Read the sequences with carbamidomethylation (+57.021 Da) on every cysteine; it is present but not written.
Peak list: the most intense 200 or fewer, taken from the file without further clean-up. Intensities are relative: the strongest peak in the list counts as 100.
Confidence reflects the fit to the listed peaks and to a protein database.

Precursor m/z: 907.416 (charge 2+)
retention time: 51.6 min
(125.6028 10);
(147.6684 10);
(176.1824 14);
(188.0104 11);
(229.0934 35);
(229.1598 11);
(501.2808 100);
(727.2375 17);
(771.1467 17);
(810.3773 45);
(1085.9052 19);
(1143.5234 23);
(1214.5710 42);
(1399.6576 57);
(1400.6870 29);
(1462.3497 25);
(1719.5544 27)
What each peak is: [(501.2808, "y5"), (1143.5234, "y10"), (1214.5710, "y11"), (1399.6576, "y13"), (229.0934, "b2")]
Likeliest peptide: NNWGQAEQQQEPSAAR [highly likely]
Elemental formula: C74H112N26O28
Cleavages seen: 5 of 15
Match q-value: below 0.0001
Measured neutral mass: 1812.817 Da
Order taken from the database: G4-Q5, E7-E11, P12-R16

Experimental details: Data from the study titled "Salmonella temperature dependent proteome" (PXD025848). Sample: Salmonella enterica subsp. enterica serovar Typhimurium str. 14028S. Experimental condition: strain: 14028s (NCTC 12023); genotype: wild type; material: whole cell lysate; treatment: growth temperature 20 °C; medium: LB medium. enzyme=trypsin. Instrument = Q Exactive.